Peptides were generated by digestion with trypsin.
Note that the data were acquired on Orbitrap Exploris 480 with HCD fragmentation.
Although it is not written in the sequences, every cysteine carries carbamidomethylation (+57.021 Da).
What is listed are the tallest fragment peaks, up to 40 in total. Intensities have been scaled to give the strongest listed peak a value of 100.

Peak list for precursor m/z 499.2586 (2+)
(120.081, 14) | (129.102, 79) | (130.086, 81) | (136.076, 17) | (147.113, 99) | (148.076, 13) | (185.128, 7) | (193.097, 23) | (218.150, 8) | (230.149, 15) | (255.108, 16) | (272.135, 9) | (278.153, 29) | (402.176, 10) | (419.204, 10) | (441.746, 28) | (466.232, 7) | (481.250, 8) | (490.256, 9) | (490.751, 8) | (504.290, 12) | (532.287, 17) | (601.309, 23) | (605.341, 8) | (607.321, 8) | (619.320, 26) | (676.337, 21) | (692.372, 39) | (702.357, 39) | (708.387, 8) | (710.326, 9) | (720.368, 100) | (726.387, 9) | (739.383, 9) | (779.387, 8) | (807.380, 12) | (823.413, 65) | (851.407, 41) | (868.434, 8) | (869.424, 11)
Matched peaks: imm. F 120.08, y1-H2O 129.10, y1-NH3 130.09, y1 147.11, b2-NH3 255.11, b2 272.14, y2 278.15, b3-NH3 402.18, b3 419.20, y7²⁺ 441.75, y4 466.23, parent-H2O²⁺ 490.26, parent-NH3²⁺ 490.75, a4 504.29, b4 532.29, b5-H2O 601.31, b5 619.32, a6 692.37, b6-H2O 702.36, b6 720.37, y6 726.39, a7 823.41, b7 851.41
Candidate peptides: {"DRFLSTMK": "near certain, 99%"}
PTMs: none
Calculated monoisotopic mass: 996.5063 Da
Explained intensity: 80%
Backbone bonds with an ion: 7 of 7